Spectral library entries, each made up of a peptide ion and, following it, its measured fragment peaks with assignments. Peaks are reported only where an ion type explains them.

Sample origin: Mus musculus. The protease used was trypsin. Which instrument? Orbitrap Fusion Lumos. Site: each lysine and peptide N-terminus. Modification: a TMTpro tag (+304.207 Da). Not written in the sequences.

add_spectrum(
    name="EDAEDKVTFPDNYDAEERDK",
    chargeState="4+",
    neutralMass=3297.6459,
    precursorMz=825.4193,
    peaks=[
    (305.213, 35, "tag ion"),
    (361.727, 12, "y3^2+"),
    (434.256, 22, "b1"),
    (451.320, 63, "y1"),
    (549.283, 37, "b2"),
    (648.849, 31, "b6^2+"),
    (851.487, 20, "y4"),
    (864.386, 66, "b5"),
    (1051.568, 75, "y6"),
    (1395.758, 37, "b7"),
    (1443.703, 43, "y9"),
    (1643.875, 21, "b9"),
    (1649.836, 100, "precursor^2+"),
    (1655.778, 60, "y11"),
    (1855.944, 16, "b11"),
    (1903.896, 27, "y13"),
    (2248.082, 22, "b14"),
    (2435.260, 28, "y15")
]
)
Estimated confidence: 99%